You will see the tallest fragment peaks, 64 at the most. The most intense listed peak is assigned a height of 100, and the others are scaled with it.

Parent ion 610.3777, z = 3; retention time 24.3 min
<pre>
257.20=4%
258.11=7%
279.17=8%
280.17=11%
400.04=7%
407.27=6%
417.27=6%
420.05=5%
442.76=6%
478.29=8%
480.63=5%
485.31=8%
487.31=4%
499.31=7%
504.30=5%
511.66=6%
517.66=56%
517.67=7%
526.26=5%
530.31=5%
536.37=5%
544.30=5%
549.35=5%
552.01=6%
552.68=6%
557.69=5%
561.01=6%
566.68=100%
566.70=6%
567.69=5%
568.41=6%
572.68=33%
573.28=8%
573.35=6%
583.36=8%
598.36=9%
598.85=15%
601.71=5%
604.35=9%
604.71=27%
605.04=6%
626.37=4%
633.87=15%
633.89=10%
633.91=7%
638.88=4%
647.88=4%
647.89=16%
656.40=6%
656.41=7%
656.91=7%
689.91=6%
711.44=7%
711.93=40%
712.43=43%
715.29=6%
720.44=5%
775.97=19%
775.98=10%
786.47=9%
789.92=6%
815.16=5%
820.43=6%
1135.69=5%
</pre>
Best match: ALRSRVSNLPTVKKFL
Confidence in the match: fairly high
Modified residues: none
Chemical formula: C83H145N25O21
Error: +3.6 ppm
Bond coverage: 6 of 15
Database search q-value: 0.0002
Stretches of unproven order: A1-N8, P10-T11, F15-L16
Peak assignments: 279.17 is y2, 407.27 is y3, 442.76 is b8++, 499.31 is b9++, 598.36 is b11++, 647.88 is b12++, 711.93 is b13++, 775.97 is b14++, 638.88 is b12-H2O++, 604.71 is parent-NH3+++, 712.43 is b13++ 13C

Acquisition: This one is from Mus musculus. Sample details: material: liver; extract: endogenous peptide extract. The experiment did not involve protease digestion of the sample. Instrument = timsTOF HT.